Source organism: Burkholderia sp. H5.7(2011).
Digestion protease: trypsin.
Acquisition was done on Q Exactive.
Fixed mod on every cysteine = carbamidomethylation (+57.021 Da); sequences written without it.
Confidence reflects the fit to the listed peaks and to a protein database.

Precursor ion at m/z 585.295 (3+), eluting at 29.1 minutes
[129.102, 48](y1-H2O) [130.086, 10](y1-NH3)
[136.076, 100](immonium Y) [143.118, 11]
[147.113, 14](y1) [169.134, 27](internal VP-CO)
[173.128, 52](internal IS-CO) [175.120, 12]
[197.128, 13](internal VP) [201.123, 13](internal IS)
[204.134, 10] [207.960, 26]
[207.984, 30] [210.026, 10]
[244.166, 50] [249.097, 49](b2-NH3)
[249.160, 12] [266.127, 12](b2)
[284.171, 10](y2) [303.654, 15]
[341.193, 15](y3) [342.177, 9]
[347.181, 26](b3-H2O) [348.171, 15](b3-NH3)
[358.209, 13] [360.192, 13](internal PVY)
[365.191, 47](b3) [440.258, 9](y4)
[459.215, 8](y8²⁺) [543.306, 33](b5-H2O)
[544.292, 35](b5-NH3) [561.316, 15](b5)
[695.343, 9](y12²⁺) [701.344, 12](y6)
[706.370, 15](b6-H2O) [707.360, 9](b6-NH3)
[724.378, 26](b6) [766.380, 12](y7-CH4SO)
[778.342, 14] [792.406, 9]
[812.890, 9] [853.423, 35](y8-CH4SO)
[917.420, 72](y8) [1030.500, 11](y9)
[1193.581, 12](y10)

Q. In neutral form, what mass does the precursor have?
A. M = (m/z − 1.00728) × 3 = 1752.863 Da.

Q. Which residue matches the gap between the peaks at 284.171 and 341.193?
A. Observed difference: 57.022. Matching residue: glycine (G). Residue mass: 57.021.

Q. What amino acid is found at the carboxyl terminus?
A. Residue: lysine (K).

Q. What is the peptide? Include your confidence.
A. QHVPVYISENM(+15.99)VGHK
Certainty: 0.99

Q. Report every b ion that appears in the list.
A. b2, b3, b5 and b6.

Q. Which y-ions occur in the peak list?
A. y1, y2, y3, y4, y6, y8, y9, y10 and y12.